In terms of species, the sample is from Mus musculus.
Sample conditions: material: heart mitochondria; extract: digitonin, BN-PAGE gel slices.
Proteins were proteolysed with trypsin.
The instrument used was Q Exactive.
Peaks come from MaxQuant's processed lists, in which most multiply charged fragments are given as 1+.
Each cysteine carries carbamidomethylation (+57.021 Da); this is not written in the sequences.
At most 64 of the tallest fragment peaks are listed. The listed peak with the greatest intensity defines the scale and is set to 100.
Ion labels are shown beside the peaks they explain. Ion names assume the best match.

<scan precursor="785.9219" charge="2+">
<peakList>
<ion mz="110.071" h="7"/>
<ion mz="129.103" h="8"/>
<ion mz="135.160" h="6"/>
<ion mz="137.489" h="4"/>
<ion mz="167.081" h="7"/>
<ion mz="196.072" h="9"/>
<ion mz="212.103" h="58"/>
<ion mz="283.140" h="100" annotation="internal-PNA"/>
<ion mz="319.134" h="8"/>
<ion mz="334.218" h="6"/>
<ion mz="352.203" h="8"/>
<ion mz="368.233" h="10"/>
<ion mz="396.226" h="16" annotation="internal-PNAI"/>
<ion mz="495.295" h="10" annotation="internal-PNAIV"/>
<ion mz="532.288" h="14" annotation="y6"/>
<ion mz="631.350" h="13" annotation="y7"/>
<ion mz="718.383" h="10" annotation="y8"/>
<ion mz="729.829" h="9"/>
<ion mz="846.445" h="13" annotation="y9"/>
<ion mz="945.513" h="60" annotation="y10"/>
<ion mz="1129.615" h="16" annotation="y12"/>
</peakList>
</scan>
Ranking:
- VMPNAIVQSVGVSGGR: 90%
Modified residues: none; Formula: C66H115N21O21S; Share of listed intensity explained: 64%; Bond coverage: 6 of 15; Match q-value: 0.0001; Observed mass: 1569.829 Da